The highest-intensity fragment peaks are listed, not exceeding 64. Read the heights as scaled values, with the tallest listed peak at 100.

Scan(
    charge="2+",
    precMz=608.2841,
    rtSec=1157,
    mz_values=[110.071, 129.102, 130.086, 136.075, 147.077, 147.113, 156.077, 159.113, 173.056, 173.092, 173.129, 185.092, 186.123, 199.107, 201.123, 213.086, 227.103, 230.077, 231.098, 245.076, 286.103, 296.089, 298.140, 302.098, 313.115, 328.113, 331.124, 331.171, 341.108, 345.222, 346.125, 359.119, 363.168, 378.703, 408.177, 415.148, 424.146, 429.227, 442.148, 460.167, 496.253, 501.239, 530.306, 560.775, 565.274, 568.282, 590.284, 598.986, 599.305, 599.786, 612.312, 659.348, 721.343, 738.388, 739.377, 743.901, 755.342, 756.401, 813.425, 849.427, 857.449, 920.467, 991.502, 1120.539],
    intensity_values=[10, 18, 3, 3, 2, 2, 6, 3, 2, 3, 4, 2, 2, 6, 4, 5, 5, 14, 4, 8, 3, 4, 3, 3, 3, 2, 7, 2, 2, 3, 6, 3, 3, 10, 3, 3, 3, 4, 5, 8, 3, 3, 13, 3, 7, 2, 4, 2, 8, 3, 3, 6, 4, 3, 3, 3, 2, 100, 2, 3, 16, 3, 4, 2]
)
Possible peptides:
1. GGDETPEGQRAV (0.99)
Monoisotopic mass: 1214.5527 Da; Precursor error: +0.7 ppm; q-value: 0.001; Organism: Homo sapiens; Observed mass: 1214.554 Da; Order not shown by the fragments: G1-D3, G8-Q9, R10-V12
Labelled peaks: 345.222 = y3 | 530.306 = y5 | 659.348 = y6 | 756.401 = y7 | 378.703 = y7²⁺ | 857.449 = y8 | 429.227 = y8²⁺ | 230.077 = b3 | 359.119 = b4 | 460.167 = b5 | 738.388 = y7-H2O | 739.377 = y7-NH3 | 341.108 = b4-H2O | 331.124 = a4 | 173.056 = int(GD) | 199.107 = int(TP) | 213.086 = int(ET-H2O) | 227.103 = int(PE) | 231.098 = int(ET) | 245.076 = int(DE) | 302.098 = int(GDE) | 328.113 = int(DET-H2O) | 346.125 = int(DET) | 568.282 = int(PEGQR)

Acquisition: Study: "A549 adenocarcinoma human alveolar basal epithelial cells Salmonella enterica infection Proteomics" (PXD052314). Species in the dataset: Escherichia coli and Homo sapiens. Conditions of this sample: strain: A549; material: cells. The samples were not digested with a protease. These are HCD spectra acquired on Orbitrap Exploris 480.